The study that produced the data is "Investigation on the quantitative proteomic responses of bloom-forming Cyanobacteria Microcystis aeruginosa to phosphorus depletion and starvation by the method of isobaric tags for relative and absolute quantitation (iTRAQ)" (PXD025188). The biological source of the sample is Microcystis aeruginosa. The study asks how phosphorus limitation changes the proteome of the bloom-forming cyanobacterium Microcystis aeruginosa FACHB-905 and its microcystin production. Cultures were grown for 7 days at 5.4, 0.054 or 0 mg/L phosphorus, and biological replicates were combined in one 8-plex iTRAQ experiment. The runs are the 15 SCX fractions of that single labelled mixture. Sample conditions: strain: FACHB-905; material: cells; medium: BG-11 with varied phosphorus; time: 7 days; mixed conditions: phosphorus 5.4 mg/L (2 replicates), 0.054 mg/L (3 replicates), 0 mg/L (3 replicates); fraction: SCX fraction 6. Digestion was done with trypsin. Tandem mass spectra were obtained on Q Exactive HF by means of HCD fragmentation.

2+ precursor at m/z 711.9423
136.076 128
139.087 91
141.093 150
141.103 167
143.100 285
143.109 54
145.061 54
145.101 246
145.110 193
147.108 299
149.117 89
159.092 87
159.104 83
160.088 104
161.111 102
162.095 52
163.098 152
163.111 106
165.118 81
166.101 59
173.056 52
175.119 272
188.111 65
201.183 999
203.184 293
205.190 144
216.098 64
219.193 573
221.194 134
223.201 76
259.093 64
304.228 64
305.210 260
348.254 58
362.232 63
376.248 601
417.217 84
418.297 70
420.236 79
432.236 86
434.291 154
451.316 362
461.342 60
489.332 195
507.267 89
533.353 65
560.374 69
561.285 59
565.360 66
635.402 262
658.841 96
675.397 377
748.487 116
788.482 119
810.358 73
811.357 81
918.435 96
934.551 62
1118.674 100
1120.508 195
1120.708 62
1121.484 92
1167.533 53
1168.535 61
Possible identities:
1. [iTRAQ8plex]-AIADLPSK[iTRAQ8plex], probability 0.99
Modifications: an iTRAQ 8-plex tag on the N-terminus and an iTRAQ 8-plex tag on K8 | Intensity explained: 28% | Source protein: Large ribosomal subunit protein uL10 (rplJ, B0JTA6) | Measured neutral mass: 1421.870 Da | Order taken from the database: P6-S7
Annotation: y1 at 451.316, y3 at 635.402, y4 at 748.487, y6 at 934.551, b1 at 376.248, b2 at 489.332, b3 at 560.374, b4 at 675.397, b5 at 788.482, y1-NH3 at 434.291, a1 at 348.254, a2 at 461.342, intact tag at 305.210